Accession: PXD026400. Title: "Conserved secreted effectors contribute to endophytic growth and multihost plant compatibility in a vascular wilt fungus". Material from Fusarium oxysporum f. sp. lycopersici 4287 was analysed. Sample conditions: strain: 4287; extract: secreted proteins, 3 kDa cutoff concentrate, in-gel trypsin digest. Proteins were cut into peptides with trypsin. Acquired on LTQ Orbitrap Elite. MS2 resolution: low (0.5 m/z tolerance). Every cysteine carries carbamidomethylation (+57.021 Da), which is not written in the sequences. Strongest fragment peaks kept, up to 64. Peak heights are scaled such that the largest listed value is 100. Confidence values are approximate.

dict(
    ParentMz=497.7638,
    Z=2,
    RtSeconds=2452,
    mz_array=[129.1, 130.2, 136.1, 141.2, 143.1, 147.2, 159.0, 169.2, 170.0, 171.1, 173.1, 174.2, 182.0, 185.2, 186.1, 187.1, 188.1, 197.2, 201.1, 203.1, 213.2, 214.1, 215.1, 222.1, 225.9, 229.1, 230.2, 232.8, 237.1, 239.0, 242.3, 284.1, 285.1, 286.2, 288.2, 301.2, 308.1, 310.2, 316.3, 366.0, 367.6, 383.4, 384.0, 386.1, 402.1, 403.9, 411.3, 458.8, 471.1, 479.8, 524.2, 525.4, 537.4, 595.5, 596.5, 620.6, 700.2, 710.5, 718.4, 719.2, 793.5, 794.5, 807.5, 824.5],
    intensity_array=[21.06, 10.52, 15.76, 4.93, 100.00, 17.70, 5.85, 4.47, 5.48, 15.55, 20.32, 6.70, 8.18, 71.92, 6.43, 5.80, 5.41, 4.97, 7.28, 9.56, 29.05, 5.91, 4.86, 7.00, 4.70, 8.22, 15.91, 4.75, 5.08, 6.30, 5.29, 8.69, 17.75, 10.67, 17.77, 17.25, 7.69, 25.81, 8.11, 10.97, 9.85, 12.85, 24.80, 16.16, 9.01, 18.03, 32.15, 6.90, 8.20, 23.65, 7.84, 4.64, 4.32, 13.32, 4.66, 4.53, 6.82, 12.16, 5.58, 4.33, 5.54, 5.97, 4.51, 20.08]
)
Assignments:
143.1  a2
411.3  y3
310.2  y2
129.1  y1-18
824.5  y7
285.1  b3
147.2  y1
136.1  imm(Y)
171.1  b2
595.5  y5
710.5  y6
596.5  y5 M+1
Candidate: GINDALTYK
Est. probability: 0.99
Runners-up: none found
Formula: C44H71N11O15
Monoisotopic mass: 993.5131 Da
Precursor error: -0.1 ppm
Matched intensity: 35%
Cleavages seen: 6 of 8
Organism: Fusarium oxysporum
Neutral mass: 993.513 Da